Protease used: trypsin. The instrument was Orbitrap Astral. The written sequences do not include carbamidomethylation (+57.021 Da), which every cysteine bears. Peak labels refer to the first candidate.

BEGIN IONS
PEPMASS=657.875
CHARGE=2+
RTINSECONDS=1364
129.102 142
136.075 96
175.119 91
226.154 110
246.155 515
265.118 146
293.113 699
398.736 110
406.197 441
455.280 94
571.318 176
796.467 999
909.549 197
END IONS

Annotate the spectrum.
175.119 y1 +R; 246.155 y2 +A; 571.318 y5 +PLD; 796.467 y7 +PK; 398.736 y7 2+; 909.549 y8 +I; 455.280 y8 2+; 293.113 b2 +EY; 406.197 b3 +I; 265.118 a2; 226.154 int PK; 136.075 Y immonium

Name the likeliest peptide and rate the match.
EYIIPKPLDAR (confidence 99%)